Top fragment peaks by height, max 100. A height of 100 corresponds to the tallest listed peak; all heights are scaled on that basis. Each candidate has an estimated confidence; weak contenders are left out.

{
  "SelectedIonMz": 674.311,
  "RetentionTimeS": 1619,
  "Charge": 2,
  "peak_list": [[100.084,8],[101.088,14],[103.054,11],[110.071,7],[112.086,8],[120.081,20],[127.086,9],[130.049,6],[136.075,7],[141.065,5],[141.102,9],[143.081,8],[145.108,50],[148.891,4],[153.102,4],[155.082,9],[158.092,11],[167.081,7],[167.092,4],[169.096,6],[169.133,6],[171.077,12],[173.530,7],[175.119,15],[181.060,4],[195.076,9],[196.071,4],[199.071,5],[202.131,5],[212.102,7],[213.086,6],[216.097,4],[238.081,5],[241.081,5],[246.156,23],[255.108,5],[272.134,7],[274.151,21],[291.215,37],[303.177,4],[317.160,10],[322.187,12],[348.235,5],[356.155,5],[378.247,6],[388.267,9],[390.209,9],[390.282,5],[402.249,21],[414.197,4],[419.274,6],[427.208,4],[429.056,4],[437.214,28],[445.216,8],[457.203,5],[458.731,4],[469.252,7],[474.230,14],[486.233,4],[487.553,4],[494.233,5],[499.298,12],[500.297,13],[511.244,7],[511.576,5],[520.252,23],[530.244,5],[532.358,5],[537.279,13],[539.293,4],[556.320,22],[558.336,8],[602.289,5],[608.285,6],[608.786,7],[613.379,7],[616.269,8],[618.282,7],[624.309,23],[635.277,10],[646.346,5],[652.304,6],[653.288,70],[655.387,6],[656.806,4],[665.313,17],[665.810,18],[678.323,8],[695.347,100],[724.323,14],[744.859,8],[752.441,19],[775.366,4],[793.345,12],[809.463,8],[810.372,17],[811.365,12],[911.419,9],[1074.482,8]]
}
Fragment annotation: y6 at 695.347, b4 at 653.288, cleaved tag at 145.108, b2 at 437.214, a1 at 246.156, b3-H2O at 520.252, y5 at 624.309, b1 at 274.151, imm. F at 120.081, parent-NH3^2+ at 665.810, parent-H2O^2+ at 665.313, y7 at 810.372, y1 at 175.119, b5 at 724.323, y4 at 537.279, b6 at 811.365, b6-H2O at 793.345, y1-NH3 at 158.092, b4-H2O at 635.277, y8 at 911.419, y3 at 390.209, imm. R-NH3 at 112.086, y9 at 1074.482, y6-NH3 at 678.323, y2-NH3 at 272.134, imm. Y at 136.075, internal-TN at 216.097
Candidate: [iTRAQ4plex]-EYTDASFTNR (confidence 0.90)
Mods: an iTRAQ 4-plex tag on the N-terminus
Matched intensity: 50%
Bond coverage: 8 of 9
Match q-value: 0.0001
Protein: Ceruloplasmin (CP, P00450)
Protein positions: 427-436
Residues the ladder does not order: T8-N9

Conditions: The sample is from Homo sapiens. The enzyme used for digestion was trypsin. Spectra from LTQ Orbitrap, fragmentation method HCD.